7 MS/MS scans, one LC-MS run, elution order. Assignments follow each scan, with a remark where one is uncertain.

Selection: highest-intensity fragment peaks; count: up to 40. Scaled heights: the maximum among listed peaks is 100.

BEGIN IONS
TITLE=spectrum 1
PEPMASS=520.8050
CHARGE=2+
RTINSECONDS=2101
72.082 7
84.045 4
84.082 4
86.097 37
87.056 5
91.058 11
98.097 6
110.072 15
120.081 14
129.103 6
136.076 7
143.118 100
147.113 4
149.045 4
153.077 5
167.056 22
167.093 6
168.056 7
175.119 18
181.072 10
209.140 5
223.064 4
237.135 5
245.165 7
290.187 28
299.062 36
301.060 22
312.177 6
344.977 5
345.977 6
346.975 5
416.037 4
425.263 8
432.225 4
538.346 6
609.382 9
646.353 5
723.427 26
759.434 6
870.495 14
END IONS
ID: [Carbamidomethyl]-LFNAIIHR
Confidence: 90%
Modifications: carbamidomethylation on the N-terminus; Stretches of unproven order: none
Assignments:
a1+: 143.118
imm. L/I: 86.097
a2+: 290.187
y6+: 723.427
y1+: 175.119
imm. H: 110.072
y7+: 870.495
imm. F: 120.081
y5+: 609.382
y3+: 425.263
y4+: 538.346
y2+: 312.177
imm. N: 87.056
b3+: 432.225

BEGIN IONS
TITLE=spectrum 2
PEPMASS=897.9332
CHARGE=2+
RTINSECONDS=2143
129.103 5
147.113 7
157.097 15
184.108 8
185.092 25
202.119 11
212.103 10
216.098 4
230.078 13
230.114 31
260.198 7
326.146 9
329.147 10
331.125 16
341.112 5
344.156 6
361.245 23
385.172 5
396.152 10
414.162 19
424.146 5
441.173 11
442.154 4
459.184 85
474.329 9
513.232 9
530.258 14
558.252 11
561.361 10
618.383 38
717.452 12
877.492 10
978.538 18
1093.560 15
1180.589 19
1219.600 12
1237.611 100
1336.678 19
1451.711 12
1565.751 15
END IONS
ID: [Carbamidomethyl]-ATNDVGSDTC[Carbamidomethyl]VGSITLK
Confidence: 50%
Assignments:
y12+: 1237.611
b4+: 459.184
y6+: 618.383
b2+: 230.114
y3+: 361.245
y13+: 1336.678
y11+: 1180.589
y9+: 978.538
int TND: 331.125
y10+: 1093.560
y15+: 1565.751
int VG: 157.097
a5+: 530.258
int ND: 230.078
y7+: 717.452
y12-H2O+: 1219.600
y14+: 1451.711
b5+: 558.252
b4-H2O+: 441.173
a2+: 202.119
b2-H2O+: 212.103
y5+: 561.361
int NDV: 329.147
b3-H2O+: 326.146
y4+: 474.329
y1+: 147.113
y2+: 260.198
b3+: 344.156
y1-H2O+: 129.103
b4-NH3+: 442.154
int TN: 216.098

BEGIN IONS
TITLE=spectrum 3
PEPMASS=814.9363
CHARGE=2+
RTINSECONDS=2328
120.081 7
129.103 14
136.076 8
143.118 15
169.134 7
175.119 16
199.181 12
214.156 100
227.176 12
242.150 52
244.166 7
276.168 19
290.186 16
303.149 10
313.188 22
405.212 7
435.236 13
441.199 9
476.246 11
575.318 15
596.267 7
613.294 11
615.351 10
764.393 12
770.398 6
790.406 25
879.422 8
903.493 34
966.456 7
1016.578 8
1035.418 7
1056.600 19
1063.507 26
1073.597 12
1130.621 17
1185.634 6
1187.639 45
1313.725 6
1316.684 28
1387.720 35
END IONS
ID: [Carbamidomethyl]-ALAEGGGILSQVAETR
Confidence: 65%
Assignments:
a2+: 214.156
b2+: 242.150
y12+: 1187.639
y14+: 1387.720
y8+: 903.493
y13+: 1316.684
y7+: 790.406
b3+: 313.188
y2+: 276.168
y11+: 1130.621
y1+: 175.119
y5+: 575.318
int IL-CO: 199.181
y10+: 1073.597
int IL: 227.176
y4+: 476.246
b7+: 613.294
y9+: 1016.578
y3+: 405.212

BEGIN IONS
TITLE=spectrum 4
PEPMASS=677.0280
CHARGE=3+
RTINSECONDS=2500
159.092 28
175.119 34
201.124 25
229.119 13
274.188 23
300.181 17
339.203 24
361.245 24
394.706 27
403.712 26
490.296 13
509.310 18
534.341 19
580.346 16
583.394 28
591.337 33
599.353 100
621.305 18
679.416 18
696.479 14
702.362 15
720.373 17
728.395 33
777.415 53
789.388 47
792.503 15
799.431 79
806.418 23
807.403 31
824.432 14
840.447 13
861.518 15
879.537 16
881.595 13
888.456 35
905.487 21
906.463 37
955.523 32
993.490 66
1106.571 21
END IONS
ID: QITH[Carbamidomethyl]TVSVLSEWTETLK
Confidence: 35%
Also possible: [Carbamidomethyl]-QITHTVSVLSEWTETLK (30%)
Too few site-determining ions to place the modification firmly.
Assignments, assuming the first:
y8+: 993.490
y6+: 777.415
y7+: 906.463
y7-H2O+: 888.456
y5+: 591.337
b7-NH3+: 807.403
imm. W: 159.092
b7-H2O++: 403.712
int TV: 201.124
y3+: 361.245
b7-H2O+: 806.418
b8-H2O+: 905.487
y9+: 1106.571
b5-NH3+: 621.305
b6-NH3+: 720.373
b7+: 824.432
y4+: 490.296

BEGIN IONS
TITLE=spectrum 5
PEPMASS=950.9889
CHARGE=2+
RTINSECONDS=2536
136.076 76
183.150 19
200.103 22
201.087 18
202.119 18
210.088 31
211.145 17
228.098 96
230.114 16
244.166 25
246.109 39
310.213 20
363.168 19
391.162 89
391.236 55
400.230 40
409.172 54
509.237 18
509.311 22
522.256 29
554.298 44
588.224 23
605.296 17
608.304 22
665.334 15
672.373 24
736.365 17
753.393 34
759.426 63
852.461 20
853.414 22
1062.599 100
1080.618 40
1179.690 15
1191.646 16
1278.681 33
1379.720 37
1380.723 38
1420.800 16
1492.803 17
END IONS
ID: [Carbamidomethyl]-STYLTSEPIVAQYPFK
Confidence: 70%
Assignments:
y9+: 1062.599
b2-H2O+: 228.098
b3-H2O+: 391.162
imm. Y: 136.076
y3+: 391.236
b3+: 409.172
y4+: 554.298
b2+: 246.109
y12+ M+1: 1380.723
y12+: 1379.720
y6+: 753.393
y11+: 1278.681
b4+: 522.256
int PIVAQY: 672.373
int PIVAQ: 509.311
int AQ: 200.103
y7+: 852.461
int PIV: 310.213
int AQY: 363.168
int PI-CO: 183.150
y6-NH3+: 736.365
b5-H2O+: 605.296
y13+: 1492.803
int PI: 211.145
y10+: 1191.646
y5-NH3+: 665.334

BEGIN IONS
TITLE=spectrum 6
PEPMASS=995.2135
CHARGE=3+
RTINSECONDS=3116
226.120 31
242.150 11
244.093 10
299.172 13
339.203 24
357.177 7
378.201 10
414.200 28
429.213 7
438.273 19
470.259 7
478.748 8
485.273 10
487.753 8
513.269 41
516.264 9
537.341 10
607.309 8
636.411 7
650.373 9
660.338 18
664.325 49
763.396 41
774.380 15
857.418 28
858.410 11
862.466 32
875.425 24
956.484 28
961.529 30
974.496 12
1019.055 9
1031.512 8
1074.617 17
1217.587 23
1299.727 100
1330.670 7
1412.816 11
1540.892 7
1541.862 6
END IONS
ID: [Carbamidomethyl]-LQDVFNTVGADIIQLPQIVVVGTQSSGK
Confidence: 75%
Assignments:
y13+: 1299.727
y7+: 664.325
b4+: 513.269
y8+: 763.396
y9+: 862.466
int PQ: 226.120
y10+: 961.529
b8-H2O+: 956.484
b7-H2O+: 857.418
b3+: 414.200
int QLP: 339.203
b7+: 875.425
b11+: 1217.587
int PQIV: 438.273
b5+: 660.338
y11+: 1074.617
b6+: 774.380
b2+: 299.172
b8+: 974.496
b7-NH3+: 858.410
y14+: 1412.816
int IQ: 242.150
a4+: 485.273
y4+: 378.201
int PQIVV: 537.341
int QD: 244.093
y13++: 650.373
b9+: 1031.512
y6+: 607.309
y15+: 1540.892
int PQIVVV: 636.411
int GADI: 357.177
int DIIQ: 470.259
b12+: 1330.670

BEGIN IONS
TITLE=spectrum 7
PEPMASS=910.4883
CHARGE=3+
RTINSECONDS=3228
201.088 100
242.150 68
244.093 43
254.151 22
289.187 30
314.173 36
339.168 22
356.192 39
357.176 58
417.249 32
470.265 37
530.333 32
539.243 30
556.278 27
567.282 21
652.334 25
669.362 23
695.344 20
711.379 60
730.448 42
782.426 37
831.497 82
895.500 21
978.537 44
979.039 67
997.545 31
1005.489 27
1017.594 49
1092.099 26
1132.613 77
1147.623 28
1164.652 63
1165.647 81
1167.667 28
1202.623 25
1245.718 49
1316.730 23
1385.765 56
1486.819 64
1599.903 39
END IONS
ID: none found

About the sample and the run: Sample from Sus scrofa domesticus. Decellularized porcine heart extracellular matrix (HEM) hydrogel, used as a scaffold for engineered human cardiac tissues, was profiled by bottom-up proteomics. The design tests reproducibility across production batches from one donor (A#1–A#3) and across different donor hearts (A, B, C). Digestion protease: trypsin. Mass spectrometer Q Exactive HF, fragmentation HCD.